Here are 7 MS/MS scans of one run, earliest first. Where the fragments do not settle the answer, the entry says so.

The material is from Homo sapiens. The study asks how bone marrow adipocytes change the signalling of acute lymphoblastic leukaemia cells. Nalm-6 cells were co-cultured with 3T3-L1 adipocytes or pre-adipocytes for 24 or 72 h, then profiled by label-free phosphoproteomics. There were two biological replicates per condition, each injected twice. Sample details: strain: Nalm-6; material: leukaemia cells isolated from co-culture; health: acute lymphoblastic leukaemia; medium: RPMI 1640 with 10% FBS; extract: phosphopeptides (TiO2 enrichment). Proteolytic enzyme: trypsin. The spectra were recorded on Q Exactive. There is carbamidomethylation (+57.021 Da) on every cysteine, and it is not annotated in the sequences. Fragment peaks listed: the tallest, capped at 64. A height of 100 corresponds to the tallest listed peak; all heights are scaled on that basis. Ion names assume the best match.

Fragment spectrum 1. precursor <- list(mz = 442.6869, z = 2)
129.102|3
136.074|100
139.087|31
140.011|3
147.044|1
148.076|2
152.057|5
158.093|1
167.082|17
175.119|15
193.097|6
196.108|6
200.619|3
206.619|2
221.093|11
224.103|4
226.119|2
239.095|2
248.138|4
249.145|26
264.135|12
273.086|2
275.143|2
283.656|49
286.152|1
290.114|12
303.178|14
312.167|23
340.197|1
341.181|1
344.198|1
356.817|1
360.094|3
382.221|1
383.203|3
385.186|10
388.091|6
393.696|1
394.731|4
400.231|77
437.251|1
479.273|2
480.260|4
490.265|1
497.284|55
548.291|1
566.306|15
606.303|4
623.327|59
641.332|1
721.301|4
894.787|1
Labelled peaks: {"imm Y": 136.074, "y1-NH3": 158.093, "y1": 175.119, "a2": 193.097, "b2": 221.093, "PQ internal": 226.119, "y4(2+)": 249.145, "y5-H3PO4(2+)": 283.656, "y2-NH3": 286.152, "b3-H3PO4": 290.114, "y2": 303.178, "y6-H3PO4(2+)": 312.167, "a3": 360.094, "y3-H2O": 382.221, "y3-NH3": 383.203, "b3": 388.091, "parent-H3PO4(2+)": 393.696, "y3": 400.231, "y4-H2O": 479.273, "y4-NH3": 480.260, "y4": 497.284, "y5-H3PO4": 566.306, "y6-H3PO4": 623.327, "y6": 721.301}
Peptide call: YGS[Phospho]PPQR (99%)

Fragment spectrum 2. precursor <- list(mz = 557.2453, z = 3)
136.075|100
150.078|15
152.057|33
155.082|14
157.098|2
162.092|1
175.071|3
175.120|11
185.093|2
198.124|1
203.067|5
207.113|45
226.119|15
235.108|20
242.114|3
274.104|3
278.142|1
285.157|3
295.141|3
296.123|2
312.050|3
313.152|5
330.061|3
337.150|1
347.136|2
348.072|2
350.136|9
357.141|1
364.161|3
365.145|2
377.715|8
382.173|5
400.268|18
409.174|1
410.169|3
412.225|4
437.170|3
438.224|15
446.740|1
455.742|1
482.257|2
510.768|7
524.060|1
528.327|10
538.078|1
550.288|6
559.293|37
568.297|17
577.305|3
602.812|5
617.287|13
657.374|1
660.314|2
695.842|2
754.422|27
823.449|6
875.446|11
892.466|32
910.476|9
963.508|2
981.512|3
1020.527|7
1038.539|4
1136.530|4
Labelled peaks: {"imm Y": 136.075, "PG internal": 155.082, "SP-CO internal": 157.098, "DS-CO internal": 175.071, "y1": 175.120, "SP internal": 185.093, "QP-CO internal": 198.124, "DS internal": 203.067, "a2": 207.113, "QP internal": 226.119, "b2": 235.108, "SPG internal": 242.114, "ADS internal": 274.104, "SPGA internal": 313.152, "b3": 350.136, "DSPG internal": 357.141, "y6(2+)": 377.715, "y3": 400.268, "a4": 409.174, "y7-H3PO4(2+)": 412.225, "b4": 437.170, "y8-H3PO4(2+)": 455.742, "y4": 528.327, "y11-H3PO4(2+)": 568.297, "y11(2+)": 617.287, "y5": 657.374, "y6": 754.422, "y7-H3PO4": 823.449, "y8-H3PO4": 910.476, "y9-H3PO4": 981.512, "y10-H3PO4": 1038.539}
Peptide call: YADSPGASS[Phospho]PEQPKR (99%)

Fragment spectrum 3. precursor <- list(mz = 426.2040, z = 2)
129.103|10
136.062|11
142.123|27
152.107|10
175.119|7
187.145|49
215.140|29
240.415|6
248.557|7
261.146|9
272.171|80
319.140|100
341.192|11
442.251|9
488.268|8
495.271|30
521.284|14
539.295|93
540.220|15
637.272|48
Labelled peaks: {"y1": 175.119, "a2": 187.145, "b2": 215.140, "y2": 272.171, "y5(2+)": 319.140, "y3-H3PO4": 341.192, "y5-H3PO4": 539.295, "y4": 540.220, "y5": 637.272}
Peptide call: LTPTS[Phospho]PR (95%)

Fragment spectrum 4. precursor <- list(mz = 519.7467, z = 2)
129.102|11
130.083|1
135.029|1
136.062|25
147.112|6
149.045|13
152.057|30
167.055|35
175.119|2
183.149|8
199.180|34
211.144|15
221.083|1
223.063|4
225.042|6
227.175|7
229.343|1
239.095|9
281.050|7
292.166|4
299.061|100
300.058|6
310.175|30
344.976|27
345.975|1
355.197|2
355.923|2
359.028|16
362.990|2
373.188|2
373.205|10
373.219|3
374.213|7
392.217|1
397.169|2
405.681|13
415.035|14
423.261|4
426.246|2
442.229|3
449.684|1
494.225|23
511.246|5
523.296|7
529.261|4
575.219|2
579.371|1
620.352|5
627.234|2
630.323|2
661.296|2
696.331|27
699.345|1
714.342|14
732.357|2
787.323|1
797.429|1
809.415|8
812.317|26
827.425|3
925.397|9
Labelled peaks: {"y1-H2O": 129.102, "y1": 147.112, "a2": 199.180, "b2": 227.175, "y3-H2O": 355.197, "y3": 373.205, "y4-H3PO4": 442.229, "y5-H3PO4": 529.261, "y5": 627.234, "y7-H3PO4": 714.342, "y7": 812.317, "y8-H3PO4": 827.425, "y8": 925.397}
Peptide call: ILGQSS[Phospho]PEK (85%); ILGQS[Phospho]SPEK (10%)

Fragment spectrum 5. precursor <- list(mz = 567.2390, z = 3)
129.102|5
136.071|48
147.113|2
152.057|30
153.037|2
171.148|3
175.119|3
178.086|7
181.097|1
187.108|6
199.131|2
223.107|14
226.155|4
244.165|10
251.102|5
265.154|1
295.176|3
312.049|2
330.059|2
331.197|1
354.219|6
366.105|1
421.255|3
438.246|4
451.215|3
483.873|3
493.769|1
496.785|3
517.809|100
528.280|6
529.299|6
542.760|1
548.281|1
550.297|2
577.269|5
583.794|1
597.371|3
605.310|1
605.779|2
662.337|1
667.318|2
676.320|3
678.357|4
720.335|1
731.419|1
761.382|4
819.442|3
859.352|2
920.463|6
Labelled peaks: {"y1-H2O": 129.102, "y1": 147.113, "a2": 223.107, "y2-H2O": 226.155, "y2": 244.165, "b2": 251.102, "y5(2+)": 265.154, "y3": 331.197, "y12(3+)": 483.873, "y9-H3PO4(2+)": 493.769, "y5": 529.299, "y9(2+)": 542.760, "y10-H3PO4(2+)": 577.269, "y12-H3PO4(2+)": 676.320, "y7-H3PO4": 761.382, "y7": 859.352}
Peptide call: YSPTS[Phospho]PKYS[Phospho]PTSPK (95%)

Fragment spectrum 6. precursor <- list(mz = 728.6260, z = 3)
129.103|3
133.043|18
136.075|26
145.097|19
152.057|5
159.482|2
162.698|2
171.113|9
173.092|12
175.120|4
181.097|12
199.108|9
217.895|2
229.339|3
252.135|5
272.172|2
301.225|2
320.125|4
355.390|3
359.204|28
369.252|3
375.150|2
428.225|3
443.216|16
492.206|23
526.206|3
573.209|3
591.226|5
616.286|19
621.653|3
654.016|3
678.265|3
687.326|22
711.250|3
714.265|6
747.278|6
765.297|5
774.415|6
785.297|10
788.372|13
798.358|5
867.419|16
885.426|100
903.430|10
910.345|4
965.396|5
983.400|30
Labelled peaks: {"imm C(cam)": 133.043, "imm Y": 136.075, "a2": 145.097, "PT-CO internal": 171.113, "b2": 173.092, "y1": 175.120, "PT-H2O internal": 181.097, "PT internal": 199.108, "y5-H2O(2+)": 320.125, "y3": 359.204, "b4": 375.150, "y4-H3PO4": 428.225, "y9-H3PO4(2+)": 443.216, "y9(2+)": 492.206, "y4": 526.206, "b6-H2O": 573.209, "b6": 591.226, "y6-H3PO4": 616.286, "b7": 678.265, "y7-H3PO4": 687.326, "y6": 714.265, "b8-H2O": 747.278, "b8": 765.297, "y7": 785.297, "y8-H3PO4": 788.372, "y9-H3PO4": 885.426, "b9-H2O": 910.345, "y9-H2O": 965.396, "y9": 983.400}
Peptide call: TASDTDSSYCIPTAGMS[Phospho]PSR (98%)

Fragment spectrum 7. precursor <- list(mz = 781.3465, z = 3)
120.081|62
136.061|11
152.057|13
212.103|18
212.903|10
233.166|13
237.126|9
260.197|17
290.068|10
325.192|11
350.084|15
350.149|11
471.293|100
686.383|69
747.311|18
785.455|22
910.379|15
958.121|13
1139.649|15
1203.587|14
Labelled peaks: {"imm F": 120.081, "PN internal": 212.103, "y2": 260.197, "y4": 471.293, "y6": 686.383, "y7": 785.455, "y11": 1203.587}
Peptide call: YS[Phospho]SCSTIFLDDSTVSQPNLK (25%); YSS[Phospho]CSTIFLDDSTVSQPNLK (25%); YSSCS[Phospho]TIFLDDSTVSQPNLK (20%); YSSCST[Phospho]IFLDDSTVSQPNLK (15%)